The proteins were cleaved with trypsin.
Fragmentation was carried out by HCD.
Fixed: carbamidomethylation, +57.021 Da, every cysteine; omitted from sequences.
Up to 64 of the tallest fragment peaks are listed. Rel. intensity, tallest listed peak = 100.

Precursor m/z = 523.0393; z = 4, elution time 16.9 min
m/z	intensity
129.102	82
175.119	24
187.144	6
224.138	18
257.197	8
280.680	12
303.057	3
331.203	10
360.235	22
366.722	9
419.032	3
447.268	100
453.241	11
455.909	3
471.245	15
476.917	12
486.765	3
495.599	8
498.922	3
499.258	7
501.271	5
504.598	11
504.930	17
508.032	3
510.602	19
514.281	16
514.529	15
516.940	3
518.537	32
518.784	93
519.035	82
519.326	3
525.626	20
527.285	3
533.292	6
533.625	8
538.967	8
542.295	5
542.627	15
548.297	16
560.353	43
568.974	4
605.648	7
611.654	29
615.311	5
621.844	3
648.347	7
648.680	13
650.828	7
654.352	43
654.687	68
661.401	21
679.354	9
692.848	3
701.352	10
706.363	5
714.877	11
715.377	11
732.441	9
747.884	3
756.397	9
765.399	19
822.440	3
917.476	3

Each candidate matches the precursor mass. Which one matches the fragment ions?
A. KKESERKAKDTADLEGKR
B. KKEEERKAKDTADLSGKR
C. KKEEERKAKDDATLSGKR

C = KKEEERKAKDDATLSGKR. b and y ions with a match: 6 for A, 15 for B and 23 for C.

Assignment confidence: very high
Peak labels:
447.268  y4
518.784  parent-17^4
519.035  parent-17^4+i
129.102  b2^2
654.687  y17^3+i
560.353  y5
654.352  y17^3
518.537  parent-18^4
611.654  y16^3
175.119  y1
360.235  y3
661.401  y6
525.626  y14^3
510.602  b13^3
765.399  b13^2
224.138  y4^2
548.297  b14^3
280.680  y5^2
476.917  b12^3
453.241  b11^3
715.377  b12^2+i
714.877  b12^2
331.203  y6^2
679.354  b11^2
366.722  y7^2
732.441  y7
756.397  b13-18^2
257.197  b2
706.363  b12-17^2
621.844  b10^2